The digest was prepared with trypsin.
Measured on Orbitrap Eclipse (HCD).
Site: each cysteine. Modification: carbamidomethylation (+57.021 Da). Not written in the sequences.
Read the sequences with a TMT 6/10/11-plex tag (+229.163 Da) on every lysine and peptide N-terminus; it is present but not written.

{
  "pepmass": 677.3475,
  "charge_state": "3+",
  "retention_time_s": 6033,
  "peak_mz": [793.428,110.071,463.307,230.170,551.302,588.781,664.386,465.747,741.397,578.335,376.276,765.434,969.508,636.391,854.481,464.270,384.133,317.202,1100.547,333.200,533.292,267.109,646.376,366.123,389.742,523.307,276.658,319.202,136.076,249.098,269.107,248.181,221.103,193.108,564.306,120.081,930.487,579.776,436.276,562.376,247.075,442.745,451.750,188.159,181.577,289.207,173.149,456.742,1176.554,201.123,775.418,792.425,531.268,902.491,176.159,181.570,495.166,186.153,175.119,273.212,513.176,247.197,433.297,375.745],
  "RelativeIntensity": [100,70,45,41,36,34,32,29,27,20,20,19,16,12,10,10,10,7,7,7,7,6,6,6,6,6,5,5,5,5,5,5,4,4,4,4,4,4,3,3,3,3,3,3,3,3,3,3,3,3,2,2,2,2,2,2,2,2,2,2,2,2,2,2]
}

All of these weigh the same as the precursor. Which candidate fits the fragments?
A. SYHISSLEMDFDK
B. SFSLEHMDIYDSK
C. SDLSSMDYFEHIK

Chosen: B (SFSLEHMDIYDSK).

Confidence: 99%
Annotated peaks: 376.276 -> y1+, 463.307 -> y2+, 578.335 -> y3+, 741.397 -> y4+, 854.481 -> y5+, 969.508 -> y6+, 1100.547 -> y7+, 317.202 -> b1+, 464.270 -> b2+, 551.302 -> b3+, 664.386 -> b4+, 793.428 -> b5+, 930.487 -> b6+, 465.747 -> b6++, 531.268 -> b7++, 1176.554 -> b8+, 588.781 -> b8++, 533.292 -> b3-H2O+, 646.376 -> b4-H2O+, 775.418 -> b5-H2O+, 456.742 -> b6-H2O++, 579.776 -> b8-H2O++, 289.207 -> a1+, 436.276 -> a2+, 523.307 -> a3+, 636.391 -> a4+, 765.434 -> a5+, 902.491 -> a6+, 201.123 -> internal SL, 247.075 -> internal MD, 249.098 -> internal EH-H2O, 267.109 -> internal EH, 269.107 -> internal HM, 384.133 -> internal HMD, 513.176 -> internal EHMD, 110.071 -> imm. H, 120.081 -> imm. F, 136.076 -> imm. Y, 230.170 -> tag ion